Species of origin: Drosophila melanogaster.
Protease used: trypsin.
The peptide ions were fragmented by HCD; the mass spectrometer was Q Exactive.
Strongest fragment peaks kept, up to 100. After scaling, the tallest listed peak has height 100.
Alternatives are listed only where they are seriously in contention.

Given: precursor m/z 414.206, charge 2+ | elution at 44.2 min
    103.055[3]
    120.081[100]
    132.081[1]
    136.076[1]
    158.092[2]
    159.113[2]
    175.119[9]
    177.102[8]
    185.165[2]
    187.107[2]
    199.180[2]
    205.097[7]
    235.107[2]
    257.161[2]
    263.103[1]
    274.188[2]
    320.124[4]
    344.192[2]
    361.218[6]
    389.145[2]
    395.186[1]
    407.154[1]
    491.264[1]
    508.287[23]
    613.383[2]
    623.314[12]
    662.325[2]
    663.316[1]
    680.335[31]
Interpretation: FGDFSVR [0.99]
Modified residues: none | Molecular formula: C38H54N10O11 | Monoisotopic mass: 826.3974 Da | Bond coverage: 6 of 6 | From protein: RNA-binding protein spenito (nito, Q7KMJ6) | Taxon: Drosophila melanogaster
Annotated peaks:
* 175.119 = y1
* 274.188 = y2
* 361.218 = y3
* 508.287 = y4
* 623.314 = y5
* 680.335 = y6
* 205.097 = b2
* 320.124 = b3
* 158.092 = y1-NH3
* 257.161 = y2-NH3
* 344.192 = y3-NH3
* 491.264 = y4-NH3
* 662.325 = y6-H2O
* 177.102 = a2
* 159.113 = int SV-CO
* 187.107 = int SV
* 235.107 = int FS
* 263.103 = int DF
* 407.154 = int GDFS
* 120.081 = imm. F